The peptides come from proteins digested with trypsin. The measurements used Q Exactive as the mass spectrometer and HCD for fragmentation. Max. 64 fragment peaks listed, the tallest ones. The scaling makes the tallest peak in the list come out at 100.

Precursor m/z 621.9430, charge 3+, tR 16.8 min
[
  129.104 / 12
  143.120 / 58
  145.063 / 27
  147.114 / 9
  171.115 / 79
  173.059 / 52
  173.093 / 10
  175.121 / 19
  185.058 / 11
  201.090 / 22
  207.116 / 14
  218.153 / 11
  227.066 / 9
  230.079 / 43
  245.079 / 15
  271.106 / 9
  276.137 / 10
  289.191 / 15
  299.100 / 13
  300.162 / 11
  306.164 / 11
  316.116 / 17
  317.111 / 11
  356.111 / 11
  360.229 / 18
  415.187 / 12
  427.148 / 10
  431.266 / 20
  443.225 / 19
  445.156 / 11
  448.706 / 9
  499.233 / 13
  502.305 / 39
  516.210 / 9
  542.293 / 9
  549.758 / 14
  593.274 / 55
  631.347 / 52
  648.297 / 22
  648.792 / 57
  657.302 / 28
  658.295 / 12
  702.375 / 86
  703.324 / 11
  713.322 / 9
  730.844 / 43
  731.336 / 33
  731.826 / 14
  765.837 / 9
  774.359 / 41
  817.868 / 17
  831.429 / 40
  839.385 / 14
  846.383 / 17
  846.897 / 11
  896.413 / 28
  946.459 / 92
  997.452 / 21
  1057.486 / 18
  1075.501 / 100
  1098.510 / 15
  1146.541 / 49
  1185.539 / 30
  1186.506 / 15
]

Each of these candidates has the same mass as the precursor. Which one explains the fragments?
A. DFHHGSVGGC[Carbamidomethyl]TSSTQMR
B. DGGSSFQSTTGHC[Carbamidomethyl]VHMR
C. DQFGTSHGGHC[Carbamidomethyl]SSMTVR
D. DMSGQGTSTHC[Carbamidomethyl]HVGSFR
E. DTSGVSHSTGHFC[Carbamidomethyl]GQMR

Option: B; peptide: DGGSSFQSTTGHC[Carbamidomethyl]VHMR. b and y ions matched in the spectrum: 2 for A, 21 for B, 2 for C, 3 for D and 2 for E.

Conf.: 99%
Fragment annotation: {"648.792": "y11-NH3++", "593.274": "y10++", "173.059": "b2", "230.079": "b3", "730.844": "y12++", "774.359": "y13++", "1185.539": "y10", "657.302": "y11++", "896.413": "y7", "145.063": "a2", "648.297": "y11-H2O++", "997.452": "y8", "443.225": "y3", "175.121": "y1", "846.383": "y15++", "817.868": "y14++", "1098.510": "y9", "839.385": "y6", "549.758": "y9++", "299.100": "b4-H2O", "499.233": "y8++", "317.111": "b4", "306.164": "y2", "765.837": "y13-NH3++", "542.293": "y4", "448.706": "y7++"}